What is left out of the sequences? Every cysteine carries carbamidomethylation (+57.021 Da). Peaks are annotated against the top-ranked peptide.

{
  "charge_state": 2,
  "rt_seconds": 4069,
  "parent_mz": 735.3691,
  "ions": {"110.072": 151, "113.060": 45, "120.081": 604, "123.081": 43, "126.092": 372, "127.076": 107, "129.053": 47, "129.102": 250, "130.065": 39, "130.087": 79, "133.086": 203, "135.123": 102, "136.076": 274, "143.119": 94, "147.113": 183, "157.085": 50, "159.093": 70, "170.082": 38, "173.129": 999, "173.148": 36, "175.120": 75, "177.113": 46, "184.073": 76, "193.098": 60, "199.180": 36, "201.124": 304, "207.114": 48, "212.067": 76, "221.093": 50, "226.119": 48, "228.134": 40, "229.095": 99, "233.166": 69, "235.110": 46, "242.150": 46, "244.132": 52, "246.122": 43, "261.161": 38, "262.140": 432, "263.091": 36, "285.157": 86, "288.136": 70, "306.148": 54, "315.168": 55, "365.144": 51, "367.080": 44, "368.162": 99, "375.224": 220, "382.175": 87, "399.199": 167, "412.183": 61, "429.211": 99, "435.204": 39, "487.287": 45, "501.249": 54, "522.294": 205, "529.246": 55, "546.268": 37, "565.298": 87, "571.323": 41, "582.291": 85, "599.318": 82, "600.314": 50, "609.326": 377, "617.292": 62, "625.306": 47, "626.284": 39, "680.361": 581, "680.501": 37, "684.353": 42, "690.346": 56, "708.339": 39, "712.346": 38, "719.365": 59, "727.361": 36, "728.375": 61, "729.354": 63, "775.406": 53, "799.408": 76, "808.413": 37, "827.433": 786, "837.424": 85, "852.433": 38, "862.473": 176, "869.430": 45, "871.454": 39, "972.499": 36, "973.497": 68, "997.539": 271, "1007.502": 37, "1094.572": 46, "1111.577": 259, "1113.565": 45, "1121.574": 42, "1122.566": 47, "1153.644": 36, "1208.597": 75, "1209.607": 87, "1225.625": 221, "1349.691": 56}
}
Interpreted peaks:
120.081: imm F
129.102: y1-H2O
130.087: y1-NH3
147.113: y1
173.129: a2
201.124: b2
207.114: internal SF-CO
228.134: internal LN
229.095: internal NN
233.166: internal FI-CO
235.110: internal SF
244.132: y2-H2O
261.161: internal FI
262.140: y2
288.136: internal FAS-H2O
306.148: internal FAS
315.168: b3
375.224: y3
412.183: b4-NH3
429.211: b4
522.294: y4
609.326: y5
626.284: b5-NH3
680.361: y6
827.433: y7
1208.597: b10
1209.607: b10 13C
ID: SLNNK[+86.0004]FASFIDK
How sure: 0.99
Competing matches: -
Modified residues: malonylation on K5
Molecular formula: C66H100N16O22
Monoisotopic mass: 1468.7198 Da
Mass error: +2.6 ppm
Bonds covered: 10 of 11
Protein: Keratin, type II cytoskeletal 8 (Krt8, P11679)
Location: 103-114
Residues the ladder does not order: S1-L2

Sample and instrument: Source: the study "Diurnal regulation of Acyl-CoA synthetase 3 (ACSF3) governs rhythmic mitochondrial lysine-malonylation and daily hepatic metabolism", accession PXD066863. The origin of the sample is Mus musculus. Sample details: material: liver; genotype: Acsf3 knockdown (sh-Acsf3); time: 21 hour; extract: anti-malonyl-lysine antibody enrichment; spike-in: heavy SILAC liver reference mix. Protein cleavage by trypsin. Mass spectrometer Orbitrap Exploris 480, fragmentation HCD.